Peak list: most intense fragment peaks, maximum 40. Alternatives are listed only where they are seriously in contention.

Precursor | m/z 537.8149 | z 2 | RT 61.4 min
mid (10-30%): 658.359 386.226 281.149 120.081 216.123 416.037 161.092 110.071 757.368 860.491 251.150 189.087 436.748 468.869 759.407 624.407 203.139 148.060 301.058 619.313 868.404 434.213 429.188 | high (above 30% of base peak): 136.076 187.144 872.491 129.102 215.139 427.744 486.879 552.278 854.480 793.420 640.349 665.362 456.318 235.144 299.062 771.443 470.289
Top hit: TLKIPAM[+15.9949]TIA
Reliability: very strong
Molecular formula: C48H87N11O14S
Theoretical neutral mass: 1073.6155 Da
Precursor error: -0.2 ppm
Intensity explained: 39%
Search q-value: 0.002
Protein match: 60 kDa heat shock protein, mitochondrial (HSPD1, P10809)
Location: 471-480
Annotated peaks: {"a2": 187.144, "y2": 203.139, "b2": 215.139, "b7^2": 386.226, "b8-18^2": 427.744, "b8^2": 436.748, "b4": 456.318, "y6": 619.313, "b6": 624.407, "b7": 771.443, "b8-18": 854.480, "y8": 860.491, "b8": 872.491}

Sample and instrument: The sample material stems from Homo sapiens. Peptides analyzed as is, no protease digest. Instrument used: Orbitrap Fusion Lumos. Fragmentation used: HCD.